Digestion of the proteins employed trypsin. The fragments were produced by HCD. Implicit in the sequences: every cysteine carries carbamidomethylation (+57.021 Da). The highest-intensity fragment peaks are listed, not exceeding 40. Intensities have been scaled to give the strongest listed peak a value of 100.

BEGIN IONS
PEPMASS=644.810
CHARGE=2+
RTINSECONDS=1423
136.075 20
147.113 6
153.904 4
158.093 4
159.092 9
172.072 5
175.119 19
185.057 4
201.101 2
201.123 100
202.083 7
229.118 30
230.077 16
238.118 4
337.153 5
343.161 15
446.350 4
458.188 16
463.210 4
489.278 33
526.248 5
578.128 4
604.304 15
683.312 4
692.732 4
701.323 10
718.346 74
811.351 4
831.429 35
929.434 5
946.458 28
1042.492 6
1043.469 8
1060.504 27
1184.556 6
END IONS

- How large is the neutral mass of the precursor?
  The expression (m/z − 1.00728) × 2 evaluates to 1287.605 Da.

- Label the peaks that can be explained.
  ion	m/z
a2	201.123
y6	718.346
y7	831.429
y4	489.278
b2	229.118
y8	946.458
y9	1060.504
y1	175.119
ND internal	230.077
b4	458.188
y5	604.304
b3	343.161
y6-NH3	701.323
y9-NH3	1043.469
SN internal	202.083
y9-H2O	1042.492
y8-NH3	929.434
y1-NH3	158.093

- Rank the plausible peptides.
  DLNDINDSNIR
Conf.: high

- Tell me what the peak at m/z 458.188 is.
  m/z 458.188 corresponds to b4, i.e. the first 4 residues (DLND), charge 1+.

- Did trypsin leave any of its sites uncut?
  The peptide contains none.